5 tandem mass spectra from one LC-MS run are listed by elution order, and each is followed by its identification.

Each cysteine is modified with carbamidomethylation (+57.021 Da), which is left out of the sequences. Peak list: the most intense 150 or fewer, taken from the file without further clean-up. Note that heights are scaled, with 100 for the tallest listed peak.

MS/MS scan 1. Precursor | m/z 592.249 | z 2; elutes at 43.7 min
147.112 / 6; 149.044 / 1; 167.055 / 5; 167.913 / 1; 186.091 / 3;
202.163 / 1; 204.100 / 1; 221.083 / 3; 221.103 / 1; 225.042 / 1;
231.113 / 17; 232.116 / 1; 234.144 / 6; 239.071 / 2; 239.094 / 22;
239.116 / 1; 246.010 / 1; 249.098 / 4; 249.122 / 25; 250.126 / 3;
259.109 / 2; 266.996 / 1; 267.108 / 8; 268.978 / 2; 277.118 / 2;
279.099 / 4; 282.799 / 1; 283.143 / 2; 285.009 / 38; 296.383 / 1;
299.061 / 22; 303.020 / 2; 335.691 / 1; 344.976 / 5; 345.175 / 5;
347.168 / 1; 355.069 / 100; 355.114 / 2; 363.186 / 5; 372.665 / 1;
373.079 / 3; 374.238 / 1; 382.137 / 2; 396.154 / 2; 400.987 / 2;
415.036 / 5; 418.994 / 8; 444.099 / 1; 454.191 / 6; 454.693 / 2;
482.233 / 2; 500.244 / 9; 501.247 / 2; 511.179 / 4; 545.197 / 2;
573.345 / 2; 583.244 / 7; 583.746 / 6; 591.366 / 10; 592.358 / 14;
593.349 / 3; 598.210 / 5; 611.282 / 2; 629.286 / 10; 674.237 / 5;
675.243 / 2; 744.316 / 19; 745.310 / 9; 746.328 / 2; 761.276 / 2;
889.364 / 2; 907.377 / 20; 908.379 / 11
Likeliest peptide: EFYDEHESK (0.99)
Formula: C52H70N12O20 | Backbone bonds with an ion: 7 of 8 | Protein match: Uncharacterized protein (B9G79_15220, A0A1Z3NDK4) | Residues: 131-139 | Taxon: Bdellovibrio bacteriovorus
Assigned peaks:
147.112: y1+
234.144: y2+
249.122: a2+
250.126: a2+ iso1
259.109: b2-H2O+
277.118: b2+
345.175: y3-H2O+
363.186: y3+
382.137: internal-DEH
454.191: y7++
454.693: y7++ iso1
482.233: y4-H2O+
500.244: y4+
501.247: y4+ iso1
511.179: internal-DEHE
545.197: internal-YDEH
583.244: parent-H2O++
583.746: parent-H2O++ iso1
611.282: y5-H2O+
629.286: y5+
744.316: y6+
889.364: y7-H2O+
907.377: y7+
908.379: y7+ iso1

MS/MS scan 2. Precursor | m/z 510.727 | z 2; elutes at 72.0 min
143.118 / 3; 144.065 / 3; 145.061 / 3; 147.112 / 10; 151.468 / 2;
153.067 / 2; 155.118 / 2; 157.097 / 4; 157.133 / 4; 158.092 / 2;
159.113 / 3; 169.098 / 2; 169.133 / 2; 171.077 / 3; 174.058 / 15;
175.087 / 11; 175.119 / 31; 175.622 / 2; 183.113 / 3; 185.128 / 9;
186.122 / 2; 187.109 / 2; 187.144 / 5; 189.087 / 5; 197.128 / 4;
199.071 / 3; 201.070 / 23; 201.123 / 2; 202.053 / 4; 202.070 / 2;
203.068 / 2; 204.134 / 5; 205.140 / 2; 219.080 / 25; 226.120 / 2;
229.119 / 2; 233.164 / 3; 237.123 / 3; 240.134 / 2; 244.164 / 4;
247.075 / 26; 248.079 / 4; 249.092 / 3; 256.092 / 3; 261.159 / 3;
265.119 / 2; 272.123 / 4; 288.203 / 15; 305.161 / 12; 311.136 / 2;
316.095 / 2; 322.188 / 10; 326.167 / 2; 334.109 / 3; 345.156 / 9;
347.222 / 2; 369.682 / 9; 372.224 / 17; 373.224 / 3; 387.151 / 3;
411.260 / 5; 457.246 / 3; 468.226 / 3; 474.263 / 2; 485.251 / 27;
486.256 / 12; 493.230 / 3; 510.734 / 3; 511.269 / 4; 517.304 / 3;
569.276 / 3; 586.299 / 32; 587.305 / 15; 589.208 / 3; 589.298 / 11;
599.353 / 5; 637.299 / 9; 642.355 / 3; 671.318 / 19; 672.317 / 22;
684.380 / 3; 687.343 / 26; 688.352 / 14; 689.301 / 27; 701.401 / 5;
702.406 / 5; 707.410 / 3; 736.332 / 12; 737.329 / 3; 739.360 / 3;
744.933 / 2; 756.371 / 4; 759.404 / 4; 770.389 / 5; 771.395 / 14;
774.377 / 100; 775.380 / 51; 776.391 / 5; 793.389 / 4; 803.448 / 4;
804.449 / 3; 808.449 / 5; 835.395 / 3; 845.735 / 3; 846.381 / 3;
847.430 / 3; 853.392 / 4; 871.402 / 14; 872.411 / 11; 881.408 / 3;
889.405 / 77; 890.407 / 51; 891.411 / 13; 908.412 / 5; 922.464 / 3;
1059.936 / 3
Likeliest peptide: MDSTTYFR (0.99)
Formula: C44H65N11O15S | Backbone bonds with an ion: 7 of 7 | Protein match: HD family phosphohydrolase (B9G79_07580, A0A1Z3N7M0) | Residues: 1-8 | Taxon: Bdellovibrio bacteriovorus
Assigned peaks:
158.092: y1-NH3+
171.077: internal-ST-H2O
175.119: y1+
189.087: internal-ST
203.068: internal-DS
219.080: a2+
237.123: internal-TY-CO
247.075: b2+
248.079: b2+ iso1
265.119: internal-TY
305.161: y2-NH3+
311.136: internal-YF
316.095: b3-H2O+
322.188: y2+
334.109: b3+
468.226: y3-NH3+
485.251: y3+
486.256: y3+ iso1
569.276: y4-NH3+
586.299: y4+
587.305: y4+ iso1
687.343: y5+
688.352: y5+ iso1
756.371: y6-H2O+
774.377: y6+
775.380: y6+ iso1
776.391: y6+ iso2
871.402: y7-H2O+
872.411: y7-H2O+ iso1
889.405: y7+
890.407: y7+ iso1
891.411: y7+ iso2

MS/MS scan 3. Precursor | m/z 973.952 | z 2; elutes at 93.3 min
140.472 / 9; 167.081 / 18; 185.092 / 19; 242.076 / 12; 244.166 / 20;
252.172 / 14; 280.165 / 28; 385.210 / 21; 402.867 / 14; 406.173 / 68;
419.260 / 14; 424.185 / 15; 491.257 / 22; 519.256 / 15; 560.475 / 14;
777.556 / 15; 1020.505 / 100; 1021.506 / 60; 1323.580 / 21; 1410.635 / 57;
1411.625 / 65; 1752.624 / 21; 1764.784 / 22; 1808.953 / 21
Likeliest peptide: (pyro)-QQPSISDSTPSYQETAPK (0.90)
Formula: C83H127N21O33 | Backbone bonds with an ion: 5 of 17 | Protein match: Outer membrane beta-barrel domain-containing protein (B9G79_14355, A0A1Z3NAZ9) | Residues: 45-62 | Taxon: Bdellovibrio bacteriovorus
Assigned peaks:
167.081: internal-PS-H2O
185.092: internal-PS
244.166: y2+
385.210: internal-PSIS
406.173: b4-H2O+
424.185: b4+
519.256: b5-H2O+
1020.505: y9+
1021.506: y9+ iso1
1323.580: y12+
1410.635: y13+

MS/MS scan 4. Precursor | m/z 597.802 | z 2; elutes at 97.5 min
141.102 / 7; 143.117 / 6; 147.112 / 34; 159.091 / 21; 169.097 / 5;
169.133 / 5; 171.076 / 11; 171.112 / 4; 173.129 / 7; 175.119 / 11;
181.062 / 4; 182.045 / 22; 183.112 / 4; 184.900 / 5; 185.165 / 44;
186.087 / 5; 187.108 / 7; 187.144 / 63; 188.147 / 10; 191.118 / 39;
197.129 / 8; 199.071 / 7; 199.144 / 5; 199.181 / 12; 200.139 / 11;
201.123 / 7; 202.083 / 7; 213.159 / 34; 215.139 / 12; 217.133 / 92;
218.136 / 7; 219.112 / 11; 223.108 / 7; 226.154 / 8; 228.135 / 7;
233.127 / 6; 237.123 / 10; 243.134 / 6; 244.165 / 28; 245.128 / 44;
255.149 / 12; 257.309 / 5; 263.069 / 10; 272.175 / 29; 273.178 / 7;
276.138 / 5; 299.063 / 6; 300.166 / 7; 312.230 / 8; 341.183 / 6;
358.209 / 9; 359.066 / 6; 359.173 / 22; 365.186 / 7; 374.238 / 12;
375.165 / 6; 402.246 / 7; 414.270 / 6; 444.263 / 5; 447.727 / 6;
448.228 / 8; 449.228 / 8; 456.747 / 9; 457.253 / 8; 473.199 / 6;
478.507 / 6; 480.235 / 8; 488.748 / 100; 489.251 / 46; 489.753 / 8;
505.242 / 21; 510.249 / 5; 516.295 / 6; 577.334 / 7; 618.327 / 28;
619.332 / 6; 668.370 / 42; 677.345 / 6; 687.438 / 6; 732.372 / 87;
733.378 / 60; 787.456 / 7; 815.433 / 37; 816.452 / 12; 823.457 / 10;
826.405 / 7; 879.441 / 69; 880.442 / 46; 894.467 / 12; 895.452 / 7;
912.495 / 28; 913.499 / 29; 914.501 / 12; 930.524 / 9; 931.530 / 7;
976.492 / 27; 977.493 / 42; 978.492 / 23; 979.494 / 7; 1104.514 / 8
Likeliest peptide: FAPFNLM(ox)NPK (0.99)
Formula: C56H83N13O14S | Backbone bonds with an ion: 8 of 9
Assigned peaks:
147.112: y1+
191.118: a2+
219.112: b2+
226.154: y2-H2O+
244.165: y2+
341.183: y3-NH3+
358.209: y3+
359.173: internal-PFN
456.747: y8-CH4SO++
457.253: y8-CH4SO++ iso1
480.235: y8-NH3++
488.748: y8++
489.251: y8++ iso1
489.753: y8++ iso2
505.242: y4+
618.327: y5+
619.332: y5+ iso1
668.370: y6-CH4SO+
732.372: y6+
733.378: y6+ iso1
879.441: y7+
880.442: y7+ iso1
912.495: y8-CH4SO+
913.499: y8-CH4SO+ iso1
914.501: y8-CH4SO+ iso2
976.492: y8+

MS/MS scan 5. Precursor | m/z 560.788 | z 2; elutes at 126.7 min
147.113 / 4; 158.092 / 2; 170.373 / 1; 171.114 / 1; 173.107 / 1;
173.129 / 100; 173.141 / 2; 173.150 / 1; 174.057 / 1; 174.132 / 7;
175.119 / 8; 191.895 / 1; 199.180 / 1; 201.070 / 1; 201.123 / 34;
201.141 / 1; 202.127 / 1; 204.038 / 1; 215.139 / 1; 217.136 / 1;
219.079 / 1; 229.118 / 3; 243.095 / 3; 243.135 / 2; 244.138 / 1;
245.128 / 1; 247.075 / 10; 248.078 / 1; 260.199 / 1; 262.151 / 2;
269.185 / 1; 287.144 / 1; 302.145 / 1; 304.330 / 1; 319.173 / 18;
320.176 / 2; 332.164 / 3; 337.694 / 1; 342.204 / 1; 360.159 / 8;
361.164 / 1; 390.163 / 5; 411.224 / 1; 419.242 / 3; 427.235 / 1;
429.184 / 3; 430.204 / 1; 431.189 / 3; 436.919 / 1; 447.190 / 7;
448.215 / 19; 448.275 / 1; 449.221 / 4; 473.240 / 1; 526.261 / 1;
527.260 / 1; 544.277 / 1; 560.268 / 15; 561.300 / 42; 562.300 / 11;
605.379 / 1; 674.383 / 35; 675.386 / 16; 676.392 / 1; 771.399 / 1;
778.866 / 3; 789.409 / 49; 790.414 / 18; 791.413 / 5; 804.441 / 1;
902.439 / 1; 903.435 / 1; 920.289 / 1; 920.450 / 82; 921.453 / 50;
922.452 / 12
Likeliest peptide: SIMDILEGSR (0.99)
Formula: C46H81N13O17S | Backbone bonds with an ion: 7 of 9
Assigned peaks:
158.092: y1-NH3+
173.129: a2+
175.119: y1+
201.123: b2+
202.127: b2+ iso1
215.139: internal-LE-CO
219.079: internal-MD-CO
229.118: internal-DI
243.135: internal-LE
244.138: y2-H2O+
247.075: internal-MD
248.078: internal-MD iso1
262.151: y2+
302.145: y3-NH3+
319.173: y3+
320.176: y3+ iso1
332.164: b3+
337.694: y6++
342.204: internal-DIL
360.159: internal-IMD
361.164: internal-IMD iso1
429.184: b4-H2O+
430.204: y4-H2O+
431.189: y4-NH3+
447.190: b4+
448.215: y4+
449.221: y4+ iso1
473.240: internal-IMDI
544.277: y5-NH3+
674.383: y6+
675.386: y6+ iso1
676.392: y6+ iso2
771.399: y7-H2O+
789.409: y7+
790.414: y7+ iso1
791.413: y7+ iso2
902.439: y8-H2O+
903.435: y8-H2O+ iso1
920.450: y8+
921.453: y8+ iso1
922.452: y8+ iso2

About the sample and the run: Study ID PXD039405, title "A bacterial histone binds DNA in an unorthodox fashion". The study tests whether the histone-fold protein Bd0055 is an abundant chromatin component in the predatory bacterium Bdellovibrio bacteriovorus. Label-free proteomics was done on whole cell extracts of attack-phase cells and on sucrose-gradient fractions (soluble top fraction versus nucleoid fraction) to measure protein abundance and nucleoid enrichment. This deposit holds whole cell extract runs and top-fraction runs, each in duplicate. The sample: organism: Bdellovibrio bacteriovorus; material: cells; extract: whole cell extract; method: Q Exactive, HCD, 120 min gradient. The digest was prepared with trypsin. The method of fragmentation was HCD.